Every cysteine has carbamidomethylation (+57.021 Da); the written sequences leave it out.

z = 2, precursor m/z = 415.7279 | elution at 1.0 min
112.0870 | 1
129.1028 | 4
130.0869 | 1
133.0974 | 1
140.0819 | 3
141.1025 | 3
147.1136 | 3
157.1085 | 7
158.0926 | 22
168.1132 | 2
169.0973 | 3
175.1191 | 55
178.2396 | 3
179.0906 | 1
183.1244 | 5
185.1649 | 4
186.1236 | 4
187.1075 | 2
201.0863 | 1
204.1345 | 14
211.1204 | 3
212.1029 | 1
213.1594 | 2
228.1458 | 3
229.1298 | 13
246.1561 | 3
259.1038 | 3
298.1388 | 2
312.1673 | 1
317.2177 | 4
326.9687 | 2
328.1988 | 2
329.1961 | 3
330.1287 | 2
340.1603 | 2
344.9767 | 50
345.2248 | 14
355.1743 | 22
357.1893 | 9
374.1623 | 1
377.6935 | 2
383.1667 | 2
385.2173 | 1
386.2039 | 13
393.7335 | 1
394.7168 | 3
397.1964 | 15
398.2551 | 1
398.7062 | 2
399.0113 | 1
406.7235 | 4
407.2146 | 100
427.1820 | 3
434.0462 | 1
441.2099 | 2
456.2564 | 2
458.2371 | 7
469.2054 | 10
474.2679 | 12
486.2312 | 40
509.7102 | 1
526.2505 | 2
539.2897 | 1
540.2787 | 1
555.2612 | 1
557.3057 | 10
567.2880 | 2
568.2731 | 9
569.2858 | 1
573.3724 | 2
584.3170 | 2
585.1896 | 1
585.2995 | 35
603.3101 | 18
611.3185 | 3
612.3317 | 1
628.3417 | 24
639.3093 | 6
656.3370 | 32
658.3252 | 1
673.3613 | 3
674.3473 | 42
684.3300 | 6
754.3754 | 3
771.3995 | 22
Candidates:
1. RAEEVAR 0.99
Protein's organism: Moorella thermoacetica | Measured neutral mass: 829.441 Da
Identified fragments:
| m/z | ion |
|---|---|
| 407.21 | precursor-NH3++ |
| 175.12 | y1 |
| 674.35 | y6 |
| 486.23 | b4 |
| 585.30 | b5 |
| 656.34 | b6 |
| 628.34 | a6 |
| 158.09 | y1-NH3 |
| 603.31 | y5 |
| 345.22 | y3 |
| 229.13 | y2-NH3 |
| 474.27 | y4 |
| 557.31 | a5 |
| 469.21 | b4-NH3 |
| 568.27 | b5-NH3 |
| 357.19 | b3 |
| 458.24 | a4 |
| 157.11 | y1-H2O |
| 639.31 | b6-NH3 |
| 406.72 | precursor-H2O++ |
| 211.12 | b2-NH3 |
| 246.16 | y2 |
| 329.20 | a3 |
| 228.15 | b2 |
| 567.29 | b5-H2O |
| 340.16 | b3-NH3 |
| 328.20 | y3-NH3 |
| 456.26 | y4-H2O |
| 330.13 | int. AEE |
| 112.09 | imm(R-NH3) |
| 201.09 | int. AE |

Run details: The sample material stems from Moorella thermoacetica ATCC 39073. Sample details: strain: ATCC 39073. Enzymatic digestion was performed using trypsin. The peptide ions were fragmented by HCD; the mass spectrometer was Orbitrap Fusion Lumos.